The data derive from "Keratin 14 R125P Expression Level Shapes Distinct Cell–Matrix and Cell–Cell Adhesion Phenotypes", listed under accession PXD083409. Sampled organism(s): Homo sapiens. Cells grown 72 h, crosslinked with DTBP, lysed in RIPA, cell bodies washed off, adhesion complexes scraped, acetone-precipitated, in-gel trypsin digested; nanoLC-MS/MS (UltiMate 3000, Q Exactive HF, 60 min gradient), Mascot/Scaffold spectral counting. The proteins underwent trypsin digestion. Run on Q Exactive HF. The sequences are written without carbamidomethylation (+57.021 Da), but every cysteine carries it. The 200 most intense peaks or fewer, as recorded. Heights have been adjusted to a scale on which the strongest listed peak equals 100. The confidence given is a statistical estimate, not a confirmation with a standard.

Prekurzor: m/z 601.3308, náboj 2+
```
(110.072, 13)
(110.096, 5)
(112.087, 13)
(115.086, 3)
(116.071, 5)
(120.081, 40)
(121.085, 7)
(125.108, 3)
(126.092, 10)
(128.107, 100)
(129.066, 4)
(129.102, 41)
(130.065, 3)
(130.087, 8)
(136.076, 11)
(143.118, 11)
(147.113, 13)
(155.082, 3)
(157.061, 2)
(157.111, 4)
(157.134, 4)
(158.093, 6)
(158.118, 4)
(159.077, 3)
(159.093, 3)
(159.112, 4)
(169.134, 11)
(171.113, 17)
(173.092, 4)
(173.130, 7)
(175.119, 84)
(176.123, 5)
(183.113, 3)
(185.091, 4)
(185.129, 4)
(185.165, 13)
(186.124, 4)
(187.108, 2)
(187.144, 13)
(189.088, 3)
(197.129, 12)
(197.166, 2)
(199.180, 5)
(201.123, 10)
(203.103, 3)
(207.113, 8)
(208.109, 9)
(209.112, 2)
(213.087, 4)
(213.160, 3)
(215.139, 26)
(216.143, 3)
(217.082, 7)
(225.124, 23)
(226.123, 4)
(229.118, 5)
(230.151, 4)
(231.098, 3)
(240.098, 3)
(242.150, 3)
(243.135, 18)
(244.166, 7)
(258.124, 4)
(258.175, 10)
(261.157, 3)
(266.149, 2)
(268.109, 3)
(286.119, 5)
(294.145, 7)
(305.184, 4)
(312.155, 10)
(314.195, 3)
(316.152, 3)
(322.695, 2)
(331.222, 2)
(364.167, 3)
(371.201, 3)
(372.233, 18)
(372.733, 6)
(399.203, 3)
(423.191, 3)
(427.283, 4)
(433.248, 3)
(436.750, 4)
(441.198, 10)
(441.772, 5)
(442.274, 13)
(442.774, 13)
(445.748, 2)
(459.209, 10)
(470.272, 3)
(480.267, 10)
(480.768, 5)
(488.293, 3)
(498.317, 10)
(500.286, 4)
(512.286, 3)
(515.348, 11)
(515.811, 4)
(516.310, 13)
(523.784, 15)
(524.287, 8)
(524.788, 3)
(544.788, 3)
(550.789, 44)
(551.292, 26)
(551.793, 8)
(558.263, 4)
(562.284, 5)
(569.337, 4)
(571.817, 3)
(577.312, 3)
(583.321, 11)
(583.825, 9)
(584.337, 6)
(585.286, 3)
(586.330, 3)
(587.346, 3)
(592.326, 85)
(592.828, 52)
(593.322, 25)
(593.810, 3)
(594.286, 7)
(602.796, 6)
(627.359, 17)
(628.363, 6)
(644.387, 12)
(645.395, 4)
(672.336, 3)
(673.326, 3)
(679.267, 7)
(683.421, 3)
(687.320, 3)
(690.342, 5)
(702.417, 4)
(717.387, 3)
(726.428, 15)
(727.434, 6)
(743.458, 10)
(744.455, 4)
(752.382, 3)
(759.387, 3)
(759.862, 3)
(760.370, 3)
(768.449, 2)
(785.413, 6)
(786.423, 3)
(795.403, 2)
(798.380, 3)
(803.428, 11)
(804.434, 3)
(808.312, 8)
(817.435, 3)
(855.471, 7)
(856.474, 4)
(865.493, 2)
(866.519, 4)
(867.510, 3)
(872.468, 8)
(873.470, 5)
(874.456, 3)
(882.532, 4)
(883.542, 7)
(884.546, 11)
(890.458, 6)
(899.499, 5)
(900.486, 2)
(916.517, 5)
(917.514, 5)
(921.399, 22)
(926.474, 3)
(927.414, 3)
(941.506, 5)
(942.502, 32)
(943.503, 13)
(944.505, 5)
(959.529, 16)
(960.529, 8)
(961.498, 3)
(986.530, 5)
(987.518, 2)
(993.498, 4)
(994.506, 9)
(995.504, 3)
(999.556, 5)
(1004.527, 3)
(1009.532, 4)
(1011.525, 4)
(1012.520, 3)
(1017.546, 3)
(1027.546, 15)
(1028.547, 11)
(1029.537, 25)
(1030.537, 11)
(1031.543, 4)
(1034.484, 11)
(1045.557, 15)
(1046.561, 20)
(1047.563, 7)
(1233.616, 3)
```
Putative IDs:
1) [+42.0106]-LSSEVEALRR | 85%
Modifications: acetylation on the N-terminus
Monoisotopic mass: 1200.6463 Da
Precursor error: +0.7 ppm
Bonds covered: 8 of 9
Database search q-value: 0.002
From protein: Desmoplakin (DSP, P15924)
Observed mass: 1200.647 Da
Order taken from the database: A7-L8
Peak identities: 128.107 -> a_1 | 592.326 -> parent-H2O²⁺ | 175.119 -> y_1 | 592.828 -> parent-H2O²⁺ isotope | 942.502 -> y_8-NH3 | 215.139 -> a_2 | 1029.537 -> y_9-NH3 | 225.124 -> b_2-H2O | 1046.561 -> y_9 | 372.233 -> y_6²⁺ | 243.135 -> b_2 | 627.359 -> y_5-NH3 | 959.529 -> y_8 | 1027.546 -> b_9 | 523.784 -> y_9²⁺ | 726.428 -> y_6-NH3 | 943.503 -> y_8-NH3 isotope | 112.087 -> imm. R-NH3 | 644.387 -> y_5 | 1030.537 -> y_9-NH3 isotope | 1028.547 -> b_9 isotope | 441.198 -> b_4-H2O | 312.155 -> b_3-H2O | 480.267 -> y_8²⁺ | 498.317 -> y_4-NH3 | 459.209 -> b_4 | 743.458 -> y_6 | 201.123 -> int(EV-CO) | 524.287 -> y_9²⁺ isotope | 960.529 -> y_8 isotope | 855.471 -> y_7-NH3 | 217.082 -> int(SE) | 1047.563 -> y_9 isotope | 372.733 -> y_6²⁺ isotope | 727.434 -> y_6-NH3 isotope | 158.093 -> y_1-NH3 | 628.363 -> y_5-NH3 isotope | 176.123 -> y_1 isotope | 944.505 -> y_8-NH3 2nd isotope | 480.768 -> y_8²⁺ isotope | 999.556 -> a_9 | 229.118 -> int(EV) | 157.134 -> int(AL-CO) | 1009.532 -> b_9-H2O | 856.474 -> y_7-NH3 isotope | 157.111 -> y_1-H2O | 645.395 -> y_5 isotope | 436.750 -> y_7²⁺ | 427.283 -> y_3-NH3 | 185.129 -> int(AL) | 744.455 -> y_6 isotope | 1031.543 -> y_9-NH3 2nd isotope | 524.788 -> y_9²⁺ 2nd isotope | 216.143 -> a_2 isotope | 687.320 -> b_6 | 189.088 -> int(SE-CO) | 316.152 -> int(SEV) | 314.195 -> y_2-NH3 | 470.272 -> int(EALR) | 322.695 -> y_5²⁺ | 331.222 -> y_2